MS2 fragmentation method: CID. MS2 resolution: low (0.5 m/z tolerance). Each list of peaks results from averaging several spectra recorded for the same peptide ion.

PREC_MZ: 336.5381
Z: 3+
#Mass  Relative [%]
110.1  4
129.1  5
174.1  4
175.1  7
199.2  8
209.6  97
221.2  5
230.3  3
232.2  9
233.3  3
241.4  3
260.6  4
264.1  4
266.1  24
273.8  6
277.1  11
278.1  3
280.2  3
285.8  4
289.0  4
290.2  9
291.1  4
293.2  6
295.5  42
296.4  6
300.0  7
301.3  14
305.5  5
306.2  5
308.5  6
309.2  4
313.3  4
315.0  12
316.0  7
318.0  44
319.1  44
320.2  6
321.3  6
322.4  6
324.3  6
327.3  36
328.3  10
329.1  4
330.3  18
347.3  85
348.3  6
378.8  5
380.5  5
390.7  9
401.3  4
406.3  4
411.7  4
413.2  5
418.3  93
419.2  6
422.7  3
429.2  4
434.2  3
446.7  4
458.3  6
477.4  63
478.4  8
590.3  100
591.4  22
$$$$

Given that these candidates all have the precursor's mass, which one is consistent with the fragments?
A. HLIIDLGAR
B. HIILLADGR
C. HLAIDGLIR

Candidate B: HIILLADGR. The matched b and y ions number 6 for A, 12 for B and 5 for C.

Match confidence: 99%
Fragment assignments:
  590.3 b5
  209.6 y4²⁺
  418.3 y4
  347.3 y3
  477.4 b4
  266.1 y5²⁺
  591.4 b5 13C
  330.3 y3-NH3
  232.2 y2
  478.4 b4 13C
  175.1 y1
  419.2 y4 13C